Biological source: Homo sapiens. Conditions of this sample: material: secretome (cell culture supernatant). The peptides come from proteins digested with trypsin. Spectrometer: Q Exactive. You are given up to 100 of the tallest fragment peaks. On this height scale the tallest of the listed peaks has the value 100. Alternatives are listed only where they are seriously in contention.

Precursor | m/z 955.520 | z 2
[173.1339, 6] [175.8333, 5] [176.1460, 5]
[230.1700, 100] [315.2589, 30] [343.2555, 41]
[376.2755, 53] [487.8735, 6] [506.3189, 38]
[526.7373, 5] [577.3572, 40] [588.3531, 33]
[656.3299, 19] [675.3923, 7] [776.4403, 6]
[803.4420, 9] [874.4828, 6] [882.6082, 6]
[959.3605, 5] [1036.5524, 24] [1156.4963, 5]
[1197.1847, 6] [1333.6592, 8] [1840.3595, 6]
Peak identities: y1 +K[+229.1629] at 376.2755 | y3 +PD at 588.3531 | y4 +S at 675.3923 | y5 +T at 776.4403 | y7 +PY at 1036.5524 | y10 +PEA at 1333.6592 | b1 +[+229.1629]-I at 343.2555 | b2 +Y at 506.3189 | b3 +A at 577.3572 | b5 +PE at 803.4420 | b6 +A at 874.4828 | a1 at 315.2589 | tag ion at 230.1700
Candidate sequences:
* [+229.1629]-IYAPEAPYTSPDK[+229.1629] [secure]
Modified residues: a TMT 6/10/11-plex tag on the N-terminus and a TMT 6/10/11-plex tag on K13
Theoretical neutral mass: 1909.0239 Da
Bonds covered: 9 of 12
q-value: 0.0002
Precursor neutral mass: 1909.025 Da
Order not fixed by the main ion series: P4-E5, P7-Y8, P11-D12